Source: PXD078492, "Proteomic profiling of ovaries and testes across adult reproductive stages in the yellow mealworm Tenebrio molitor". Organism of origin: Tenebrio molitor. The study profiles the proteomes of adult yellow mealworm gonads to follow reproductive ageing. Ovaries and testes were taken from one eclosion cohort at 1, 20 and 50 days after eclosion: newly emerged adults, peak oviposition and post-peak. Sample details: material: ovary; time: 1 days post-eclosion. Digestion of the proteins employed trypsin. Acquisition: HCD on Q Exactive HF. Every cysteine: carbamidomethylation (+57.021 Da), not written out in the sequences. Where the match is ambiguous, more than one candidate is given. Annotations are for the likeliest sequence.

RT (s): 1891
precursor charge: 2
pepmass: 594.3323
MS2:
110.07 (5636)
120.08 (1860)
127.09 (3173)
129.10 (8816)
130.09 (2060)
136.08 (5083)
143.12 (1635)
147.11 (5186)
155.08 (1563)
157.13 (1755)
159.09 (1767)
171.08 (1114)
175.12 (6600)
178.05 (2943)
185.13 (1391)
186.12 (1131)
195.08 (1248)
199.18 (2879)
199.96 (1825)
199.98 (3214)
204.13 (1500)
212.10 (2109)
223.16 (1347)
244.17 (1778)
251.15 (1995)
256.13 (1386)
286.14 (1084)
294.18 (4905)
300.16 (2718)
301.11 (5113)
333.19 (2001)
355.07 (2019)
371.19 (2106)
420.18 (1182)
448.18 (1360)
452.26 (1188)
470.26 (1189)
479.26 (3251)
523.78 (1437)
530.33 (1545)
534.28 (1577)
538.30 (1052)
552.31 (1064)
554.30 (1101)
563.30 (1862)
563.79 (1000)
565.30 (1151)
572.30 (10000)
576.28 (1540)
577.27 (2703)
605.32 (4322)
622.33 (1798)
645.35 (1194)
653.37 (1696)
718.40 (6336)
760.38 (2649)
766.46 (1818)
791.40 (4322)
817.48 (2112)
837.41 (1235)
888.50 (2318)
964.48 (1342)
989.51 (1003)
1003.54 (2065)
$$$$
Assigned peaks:
a2: 157.13
y1: 175.12
b2: 185.13
DAV internal: 286.14
b3: 300.16
b4: 371.19
b5: 470.26
y4: 534.28
y5: 605.32
y6: 718.40
y7: 817.48
y8: 888.50
y9: 1003.54
Sequences that fit:
#1 LADAVIAACKR | 99%
Chemical formula: C50H90N16O15S; Calculated mass: 1186.6492 Da; Species: Tenebrio molitor; Observed mass: 1186.650 Da; Residues the ladder does not order: L1-A2, A8-K10